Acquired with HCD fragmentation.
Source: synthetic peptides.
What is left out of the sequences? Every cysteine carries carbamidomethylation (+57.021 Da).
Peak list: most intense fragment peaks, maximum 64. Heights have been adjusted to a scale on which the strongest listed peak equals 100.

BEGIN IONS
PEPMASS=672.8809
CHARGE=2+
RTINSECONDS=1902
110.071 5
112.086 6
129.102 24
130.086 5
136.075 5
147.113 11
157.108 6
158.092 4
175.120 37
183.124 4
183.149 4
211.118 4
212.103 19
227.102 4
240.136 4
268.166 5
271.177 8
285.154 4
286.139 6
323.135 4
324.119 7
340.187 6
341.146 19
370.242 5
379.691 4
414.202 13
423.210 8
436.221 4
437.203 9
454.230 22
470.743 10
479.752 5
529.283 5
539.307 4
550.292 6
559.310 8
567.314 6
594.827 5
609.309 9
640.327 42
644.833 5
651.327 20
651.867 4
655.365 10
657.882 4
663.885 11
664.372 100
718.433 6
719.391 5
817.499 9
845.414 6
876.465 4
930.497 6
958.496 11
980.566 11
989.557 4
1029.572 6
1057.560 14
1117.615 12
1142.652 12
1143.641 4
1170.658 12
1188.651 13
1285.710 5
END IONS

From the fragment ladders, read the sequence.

Precursor m/z 672.8809 at 2+ works out to 1343.747 Da neutral mass.

y series | from C-terminus | start H2O + H+ (19.018):
y1 175.120: +156.102 = R
y(n) 718.433: +543.313 = a stretch of undetermined residues
y(n) 817.499: +99.066 = V
y(n) 980.566: +163.067 = Y
y(n) 1117.615: +137.049 = H
y(n) 1188.651: +71.036 = A
Subtracting the last y ion from MH+: 156.10 = R

Starting from a proton (1.007), the b series reads from the N-terminus:
b(n) 845.414: +844.407 = a stretch of undetermined residues
b(n) 958.496: +113.082 = L/I
b(n) 1057.560: +99.064 = V
b(n) 1170.658: +113.098 = L/I
From the final b ion to the full peptide (MH+, water subtracted): 156.09 = R

From b 845.414, y 718.433 and the neutral mass: 218.09 = a gap that may be A + M(+15.99), or M + S (this step gives no order)

So far the sequence reads RAHYV[218.09]LVLR, with masses in place of the unread parts. Each L may be isoleucine.

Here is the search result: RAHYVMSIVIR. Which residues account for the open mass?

218.09: MS, 218.073 by calculation
The whole peptide comes to 1343.750 Da, against 1343.747 measured.

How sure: 99%
Interpreted peaks:
110.071 immonium H
112.086 immonium R-NH3
136.075 immonium Y
157.108 y1-H2O
158.092 y1-NH3
175.120 y1
211.118 b2-NH3
271.177 y2-NH3
370.242 y3-NH3
379.691 b6++
414.202 b7-H2O++
423.210 b7++
470.743 b8-H2O++
479.752 b8++
529.283 b9++
559.310 y9++
594.827 y10++
663.885 p-H2O++
664.372 p-NH3++
718.433 y6
817.499 y7
845.414 b7
930.497 a8
958.496 b8
980.566 y8
1029.572 a9
1057.560 b9
1117.615 y9
1142.652 a10
1170.658 b10
1188.651 y10